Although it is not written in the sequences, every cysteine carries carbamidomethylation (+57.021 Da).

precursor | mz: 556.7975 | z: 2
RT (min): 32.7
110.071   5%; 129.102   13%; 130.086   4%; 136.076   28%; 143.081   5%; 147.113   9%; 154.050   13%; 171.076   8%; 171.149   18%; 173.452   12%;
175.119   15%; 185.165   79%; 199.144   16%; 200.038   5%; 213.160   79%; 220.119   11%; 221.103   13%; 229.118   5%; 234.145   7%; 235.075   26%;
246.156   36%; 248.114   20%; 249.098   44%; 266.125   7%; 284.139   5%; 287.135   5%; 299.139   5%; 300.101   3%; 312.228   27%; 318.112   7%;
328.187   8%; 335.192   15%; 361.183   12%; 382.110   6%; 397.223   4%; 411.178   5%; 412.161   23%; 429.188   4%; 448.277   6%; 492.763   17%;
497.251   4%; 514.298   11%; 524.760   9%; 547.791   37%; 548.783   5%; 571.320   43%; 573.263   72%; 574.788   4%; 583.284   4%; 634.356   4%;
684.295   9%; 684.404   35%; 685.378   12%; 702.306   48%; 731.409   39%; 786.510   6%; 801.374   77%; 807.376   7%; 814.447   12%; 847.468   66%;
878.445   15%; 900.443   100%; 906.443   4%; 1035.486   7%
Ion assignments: 175.119 y1; 246.156 y2; 361.183 y3; 573.263 y5; 287.135 y5++; 702.306 y6; 801.374 y7; 900.443 y8; 213.160 b2; 312.228 b3; 684.295 y6-H2O; 185.165 a2; 547.791 prec-H2O++; 171.149 internal-VV-CO; 199.144 internal-VV; 229.118 internal-VE; 328.187 internal-VVE
Peptide call: VIVVEPDDAR 90%
Precursor mass error: -6.2 ppm | Matched intensity: 51% | Bond coverage: 7 of 9 | Protein match: Transcription termination/antitermination protein NusA (nusA, A0AA86DXB4) | Residues: 61-70 | Species: Sulfurospirillum multivorans | Order not shown by the fragments: V1-I2, P6-D7

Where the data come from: Species in the dataset: Sulfurospirillum multivorans and Sulfurospirillum cavolei NBRC 109482. Sample details: material: cells; extract: crude extract, short SDS gel cleanup. The digest was prepared with trypsin. The measurements used Orbitrap Fusion as the mass spectrometer and HCD for fragmentation.